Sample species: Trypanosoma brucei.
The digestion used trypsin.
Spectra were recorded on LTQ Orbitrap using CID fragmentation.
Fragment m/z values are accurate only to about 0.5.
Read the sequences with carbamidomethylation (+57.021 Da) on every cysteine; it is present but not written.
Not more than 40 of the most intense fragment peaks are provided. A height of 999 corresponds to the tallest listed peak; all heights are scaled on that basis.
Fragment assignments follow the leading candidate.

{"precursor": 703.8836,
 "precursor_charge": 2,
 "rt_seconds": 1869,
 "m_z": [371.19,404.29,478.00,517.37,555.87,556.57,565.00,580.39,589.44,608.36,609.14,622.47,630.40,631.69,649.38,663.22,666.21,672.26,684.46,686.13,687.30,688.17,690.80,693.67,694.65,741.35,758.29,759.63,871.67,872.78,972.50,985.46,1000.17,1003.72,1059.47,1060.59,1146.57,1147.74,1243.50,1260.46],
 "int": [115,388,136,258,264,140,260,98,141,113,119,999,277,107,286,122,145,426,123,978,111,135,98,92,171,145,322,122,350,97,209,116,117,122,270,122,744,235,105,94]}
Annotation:
404.29  y_4
517.37  y_5
630.40  y_6
758.29  y_7
871.67  y_8
972.50  y_9
1059.47  y_10
1146.57  y_11
622.47  y_12(2+)
649.38  b_6
1003.72  b_9
985.46  b_9-H2O
1243.50  y_12 or b_12-NH3
872.78  y_8 iso1
1147.74  y_11 iso1
Peptide: YPSSTLQILGAEK, secure
Modified residues: none
Theoretical neutral mass: 1405.7453 Da
Matched intensity: 52%
Bond coverage: 9 of 12
From protein: Nucleolar RNA binding protein, putative (Tb09.160.3820, Q38F23)
Position in protein: 367-379
Protein's organism: Trypanosoma brucei
Stretches of unproven order: G10-K13